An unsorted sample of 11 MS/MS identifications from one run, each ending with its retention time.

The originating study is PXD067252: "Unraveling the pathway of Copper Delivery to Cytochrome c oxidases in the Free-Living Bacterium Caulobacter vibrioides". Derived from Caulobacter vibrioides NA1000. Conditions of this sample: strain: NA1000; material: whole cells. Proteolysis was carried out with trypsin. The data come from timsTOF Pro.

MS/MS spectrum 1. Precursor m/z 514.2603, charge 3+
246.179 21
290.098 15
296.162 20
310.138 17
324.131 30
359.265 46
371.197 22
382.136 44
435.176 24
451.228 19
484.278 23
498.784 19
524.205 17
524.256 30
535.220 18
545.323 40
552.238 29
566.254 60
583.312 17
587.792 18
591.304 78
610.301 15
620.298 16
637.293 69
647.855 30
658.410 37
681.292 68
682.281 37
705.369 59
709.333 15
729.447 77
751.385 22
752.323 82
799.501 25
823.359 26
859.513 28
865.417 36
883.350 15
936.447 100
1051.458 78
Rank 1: MDIADHEALADLVK
Match probability: 99%
Could also be: none found
Peak identities: y2 +VK (246.179); y3 +L (359.265); y5 +AD (545.323); y6 +L (658.410); y7 +A (729.447); y11++ (591.304); y12++ +I (647.855); y13++ +D (705.369); b8 (883.350); internal ADH (324.131); internal DHE (382.136); internal HEAL (451.228)
Retention time: 37.4 min

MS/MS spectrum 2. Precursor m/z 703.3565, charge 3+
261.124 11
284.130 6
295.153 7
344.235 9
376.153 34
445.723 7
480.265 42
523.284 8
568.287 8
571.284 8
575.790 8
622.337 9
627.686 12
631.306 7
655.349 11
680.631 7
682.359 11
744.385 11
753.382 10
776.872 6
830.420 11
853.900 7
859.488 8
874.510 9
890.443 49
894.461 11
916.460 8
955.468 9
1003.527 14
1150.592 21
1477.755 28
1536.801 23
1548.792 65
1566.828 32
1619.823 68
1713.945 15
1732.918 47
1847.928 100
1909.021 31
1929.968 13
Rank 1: LM(ox)DLAAGNGVFLHC(cam)LPAHR
Match probability: 99%
Could also be: none found
Peak identities: y4 (480.265); y6 +C(cam)L (753.382); y7 +H (890.443); y7++ (445.723); y8 +L (1003.527); y9 +F (1150.592); y9++ (575.790); y13 (1477.755); y14 +A (1548.792); y15 +A (1619.823); y16 +L (1732.918); y17 +D (1847.928); b2 +LM(ox) (261.124); b3 +D (376.153); b6 +LAA (631.306); y2-NH3 (295.153); b10-CH4SO (894.461)
Retention time: 35.8 min

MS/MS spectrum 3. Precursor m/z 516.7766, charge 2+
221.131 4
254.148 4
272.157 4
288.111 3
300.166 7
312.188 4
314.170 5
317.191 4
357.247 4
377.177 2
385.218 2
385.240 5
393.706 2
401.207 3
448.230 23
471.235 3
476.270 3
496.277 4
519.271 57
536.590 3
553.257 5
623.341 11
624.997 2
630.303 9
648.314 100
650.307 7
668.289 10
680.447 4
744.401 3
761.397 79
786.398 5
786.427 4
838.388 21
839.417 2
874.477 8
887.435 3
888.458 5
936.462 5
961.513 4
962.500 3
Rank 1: ASILEAMAAR
Match probability: 99%
Could also be: none found
Peak identities: y3 +AAR (317.191); y4 +M (448.230); y5 +A (519.271); y6 +E (648.314); y7 +L (761.397); y8 +I (874.477); y9 +S (961.513); b3 +ASI (272.157); b4 +L (385.240); y3-NH3 (300.166); y6-H2O (630.303); b3-H2O (254.148); b5-H2O (496.277); a4 (357.247); internal LEA (314.170)
Retention time: 36.4 min

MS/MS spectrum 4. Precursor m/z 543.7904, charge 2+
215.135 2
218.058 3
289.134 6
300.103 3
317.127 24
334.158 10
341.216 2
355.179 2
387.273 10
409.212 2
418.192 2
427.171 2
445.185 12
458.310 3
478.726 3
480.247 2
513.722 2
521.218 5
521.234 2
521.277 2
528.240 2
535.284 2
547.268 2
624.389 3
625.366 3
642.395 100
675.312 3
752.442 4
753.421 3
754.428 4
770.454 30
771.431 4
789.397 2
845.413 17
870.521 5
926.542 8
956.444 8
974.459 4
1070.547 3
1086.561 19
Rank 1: C(cam)GVQPSAIVR
Match probability: 99%
Could also be: none found
Peak identities: y3 +IVR (387.273); y4 +A (458.310); y6 +PS (642.395); y7 +Q (770.454); y9 +GV (926.542); b2 +C(cam)G (218.058); b3 +V (317.127); b4 +Q (445.185); y6-H2O (624.389); y6-NH3 (625.366); y7-H2O (752.442); y7-NH3 (753.421); b4-H2O (427.171); a3 (289.134); precursor-NH3++ (535.284)
Another precursor seems to contribute: IEGLEHFDK (2+), giving y3 (409.212); y5 (675.312); y7 (845.413); y8 (974.459)
Retention time: 25.8 min

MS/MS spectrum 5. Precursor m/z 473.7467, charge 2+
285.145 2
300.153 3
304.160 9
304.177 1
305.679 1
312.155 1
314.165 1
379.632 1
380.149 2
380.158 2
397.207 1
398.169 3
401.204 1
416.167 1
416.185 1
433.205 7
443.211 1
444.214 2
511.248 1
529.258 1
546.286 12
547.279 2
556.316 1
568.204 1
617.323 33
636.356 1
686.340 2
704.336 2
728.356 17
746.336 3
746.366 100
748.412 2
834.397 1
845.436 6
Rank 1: TVEALEER
Match probability: 99%
Could also be: none found
Peak identities: y2 +ER (304.160); y3 +E (433.205); y4 +L (546.286); y5 +A (617.323); y6 +E (746.366); y7 +V (845.436); b4 (401.204); y4-NH3 (529.258); y6-H2O (728.356); b3-H2O (312.155); internal VEA (300.153); internal EALE (443.211)
Retention time: 20.5 min

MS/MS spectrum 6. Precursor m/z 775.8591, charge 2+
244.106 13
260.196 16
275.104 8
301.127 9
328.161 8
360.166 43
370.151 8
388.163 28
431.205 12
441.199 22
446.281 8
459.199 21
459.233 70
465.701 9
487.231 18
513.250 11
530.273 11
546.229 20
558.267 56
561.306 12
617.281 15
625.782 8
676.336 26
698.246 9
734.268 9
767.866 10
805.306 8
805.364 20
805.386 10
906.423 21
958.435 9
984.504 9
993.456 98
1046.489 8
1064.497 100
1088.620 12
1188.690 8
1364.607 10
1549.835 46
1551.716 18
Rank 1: VSGGWASTEDDWIK
Match probability: 99%
Could also be: none found
Peak identities: y2 +IK (260.196); y3 +W (446.281); y4 +D (561.306); y5 +D (676.336); y6 +E (805.364); y7 +T (906.423); y8 +S (993.456); y9 +A (1064.497); y10++ +W (625.782); y12 +GG (1364.607); b5 (487.231); b6 +A (558.267); y9-H2O (1046.489); y10-NH3++ (617.281); a5 (459.233); a6 (530.273); internal SGGW (388.163)
Retention time: 37.0 min

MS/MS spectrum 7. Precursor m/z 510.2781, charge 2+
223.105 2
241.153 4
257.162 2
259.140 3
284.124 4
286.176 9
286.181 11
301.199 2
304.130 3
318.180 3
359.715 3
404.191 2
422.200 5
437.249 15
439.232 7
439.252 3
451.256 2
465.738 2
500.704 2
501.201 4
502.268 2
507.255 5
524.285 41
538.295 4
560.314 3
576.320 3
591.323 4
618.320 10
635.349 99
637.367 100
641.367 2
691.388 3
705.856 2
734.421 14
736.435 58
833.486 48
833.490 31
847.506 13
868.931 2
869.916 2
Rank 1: GEPVLSYVR
Match probability: 99%
Could also be: none found
Peak identities: y3 +YVR (437.249); y4 +S (524.285); y5 +L (637.367); y6 +V (736.435); y7 +P (833.490); b3 +GEP (284.124); y2-NH3 (257.162); y4-NH3 (507.255); y6-H2O++ (359.715); internal EPVL (439.252)
Another precursor seems to contribute: TALVPVYTR (2+), giving b3 (286.176); y3 (439.232); y4 (538.295); y5 (635.349); y6 (734.421); y7 (847.506)
Retention time: 31.7 min

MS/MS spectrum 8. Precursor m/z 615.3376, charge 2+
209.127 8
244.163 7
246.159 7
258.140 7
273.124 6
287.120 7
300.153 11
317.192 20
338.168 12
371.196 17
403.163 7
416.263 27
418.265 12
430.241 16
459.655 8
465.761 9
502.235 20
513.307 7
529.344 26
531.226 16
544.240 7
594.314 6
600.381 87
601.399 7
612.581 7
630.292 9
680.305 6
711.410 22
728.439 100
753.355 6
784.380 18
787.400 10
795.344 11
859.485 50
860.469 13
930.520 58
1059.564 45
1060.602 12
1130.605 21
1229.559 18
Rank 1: VAEAMQALVAAR
Match probability: 99%
Could also be: none found
Peak identities: y2 +AR (246.159); y3 +A (317.192); y4 +V (416.263); y5 +L (529.344); y6 +A (600.381); y7 +Q (728.439); y8 +M (859.485); y8++ (430.241); y9 +A (930.520); y9++ (465.761); y10 +E (1059.564); y11 +A (1130.605); b3 +VAE (300.153); b4 +A (371.196); b5 +M (502.235); b6 +Q (630.292); y7-NH3 (711.410); internal AEAM (403.163)
Retention time: 34.6 min

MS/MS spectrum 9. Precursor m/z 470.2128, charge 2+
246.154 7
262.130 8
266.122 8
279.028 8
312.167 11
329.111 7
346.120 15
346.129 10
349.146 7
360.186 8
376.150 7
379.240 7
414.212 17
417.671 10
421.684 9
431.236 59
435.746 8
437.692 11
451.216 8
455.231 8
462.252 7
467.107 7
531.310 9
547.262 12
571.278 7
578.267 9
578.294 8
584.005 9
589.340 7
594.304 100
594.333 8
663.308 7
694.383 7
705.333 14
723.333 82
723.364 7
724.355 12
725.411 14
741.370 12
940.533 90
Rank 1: SEEYANAR
Match probability: 99%
Could also be: none found
Peak identities: y2 +AR (246.154); y4 +AN (431.236); y5 +Y (594.304); y6 +E (723.333); b3 +SEE (346.129); y4-NH3 (414.212); y6-H2O (705.333)
Retention time: 12.6 min

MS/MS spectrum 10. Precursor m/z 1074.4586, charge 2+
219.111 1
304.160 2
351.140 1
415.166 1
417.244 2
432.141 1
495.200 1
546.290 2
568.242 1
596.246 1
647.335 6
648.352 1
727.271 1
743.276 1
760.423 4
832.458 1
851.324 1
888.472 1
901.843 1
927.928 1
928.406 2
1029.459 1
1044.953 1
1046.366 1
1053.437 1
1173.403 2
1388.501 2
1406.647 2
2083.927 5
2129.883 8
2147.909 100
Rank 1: YMAETM(ox)GDEESGAITEIER
Match probability: 95%
Could also be: none found
Peak identities: y2 +ER (304.160); y3 +I (417.244); y4 +E (546.290); y5 +T (647.335); y6 +I (760.423); y8 +GA (888.472); b4 (495.200); b5 +T (596.246); b6 +M(ox) (743.276); b10 (1173.403); b13 +SGA (1388.501); b8-CH4SO (851.324); a5 (568.242); precursor (2147.909)
Retention time: 32.3 min

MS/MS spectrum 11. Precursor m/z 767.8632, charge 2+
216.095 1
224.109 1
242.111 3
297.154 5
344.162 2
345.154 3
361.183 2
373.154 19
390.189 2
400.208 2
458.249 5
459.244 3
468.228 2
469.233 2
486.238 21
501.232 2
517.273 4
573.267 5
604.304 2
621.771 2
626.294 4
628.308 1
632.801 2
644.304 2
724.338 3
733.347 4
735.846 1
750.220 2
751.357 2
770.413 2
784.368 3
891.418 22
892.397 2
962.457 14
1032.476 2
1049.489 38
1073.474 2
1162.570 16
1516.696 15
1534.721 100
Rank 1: SPGMISAGTESGVGER
Match probability: 99%
Could also be: none found
Peak identities: y3 +GER (361.183); y5 +GV (517.273); y6 +S (604.304); y7 +E (733.347); y9 +GT (891.418); y10 +A (962.457); y11 +S (1049.489); y12 +I (1162.570); y15++ +PGM (724.338); b3 +SPG (242.111); b4 +M (373.154); b5 +I (486.238); b6 +S (573.267); b7 +A (644.304); b5-H2O (468.228); b7-H2O (626.294); b9-H2O (784.368); precursor (1534.721)
Retention time: 25.4 min